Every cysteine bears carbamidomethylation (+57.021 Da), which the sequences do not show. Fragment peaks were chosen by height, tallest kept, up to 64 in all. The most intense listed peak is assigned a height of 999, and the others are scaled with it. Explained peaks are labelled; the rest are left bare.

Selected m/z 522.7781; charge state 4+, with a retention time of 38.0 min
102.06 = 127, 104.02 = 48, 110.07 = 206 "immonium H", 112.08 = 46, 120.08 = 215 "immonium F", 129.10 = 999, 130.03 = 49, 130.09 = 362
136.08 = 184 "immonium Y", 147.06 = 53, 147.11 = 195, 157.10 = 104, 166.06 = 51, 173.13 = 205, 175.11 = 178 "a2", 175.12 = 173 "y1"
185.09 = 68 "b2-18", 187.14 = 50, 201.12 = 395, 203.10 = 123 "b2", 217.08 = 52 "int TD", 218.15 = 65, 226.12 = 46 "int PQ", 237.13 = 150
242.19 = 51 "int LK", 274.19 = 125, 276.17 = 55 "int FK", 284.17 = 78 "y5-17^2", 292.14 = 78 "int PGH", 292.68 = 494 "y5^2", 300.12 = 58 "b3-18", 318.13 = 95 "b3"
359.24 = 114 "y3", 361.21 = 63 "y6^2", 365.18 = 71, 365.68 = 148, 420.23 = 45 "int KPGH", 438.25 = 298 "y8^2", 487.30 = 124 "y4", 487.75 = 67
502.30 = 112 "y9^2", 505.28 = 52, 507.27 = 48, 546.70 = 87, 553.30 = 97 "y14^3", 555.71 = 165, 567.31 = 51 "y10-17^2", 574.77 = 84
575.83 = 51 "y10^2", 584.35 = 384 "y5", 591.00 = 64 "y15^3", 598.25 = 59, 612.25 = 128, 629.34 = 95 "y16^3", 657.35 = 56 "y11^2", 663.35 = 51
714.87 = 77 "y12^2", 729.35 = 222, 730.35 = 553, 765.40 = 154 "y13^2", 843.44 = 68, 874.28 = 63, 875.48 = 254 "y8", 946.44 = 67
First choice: TTDLKTDYFKPGHPQALR 99%
Chemical formula: C94H146N26O28 | Monoisotopic mass: 2087.0800 Da | Explained intensity: 46% | Observed mass: 2087.083 Da | Order taken from the database: P11-G12, A16-L17

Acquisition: Organism of origin: Homo sapiens. Sample details: material: ejaculated spermatozoa. Proteins were cut into peptides with trypsin. The spectra were recorded with HCD fragmentation.